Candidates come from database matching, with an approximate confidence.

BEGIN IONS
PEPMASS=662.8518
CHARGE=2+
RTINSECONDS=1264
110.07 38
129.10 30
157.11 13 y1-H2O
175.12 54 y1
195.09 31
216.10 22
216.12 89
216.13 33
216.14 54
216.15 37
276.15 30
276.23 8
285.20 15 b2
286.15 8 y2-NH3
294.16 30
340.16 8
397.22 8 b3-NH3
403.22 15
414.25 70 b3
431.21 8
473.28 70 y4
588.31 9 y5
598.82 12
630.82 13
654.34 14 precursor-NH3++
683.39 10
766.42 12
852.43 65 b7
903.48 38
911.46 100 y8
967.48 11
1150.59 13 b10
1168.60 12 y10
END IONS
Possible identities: {"RKEPPEDVAQR": 0.99}
Formula: C55H93N19O19
Theoretical neutral mass: 1323.6895 Da
Mass error: -0.4 ppm
Intensity explained: 46%
Backbone bonds with an ion: 6 of 10
Source protein: tRNA (guanine(26)-N(2))-dimethyltransferase (TRMT1, Q9NXH9)
Position in protein: 587-597
Neutral mass: 1323.689 Da

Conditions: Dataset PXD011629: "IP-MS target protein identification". Antibody cross-linked to CNBr-activated Sepharose 4B, pull-down from membrane or nuclear extracts; target band excised from Coomassie-stained SDS-PAGE, in-gel digested; LC-MS/MS on Q Exactive or LTQ Orbitrap Velos. Sample conditions: material: SDS-PAGE gel band of immunoprecipitate; treatment: immunoprecipitation with monoclonal antibody; extract: antibody pull-down, in-gel digest. Peptides were generated by digestion with trypsin. These are HCD spectra.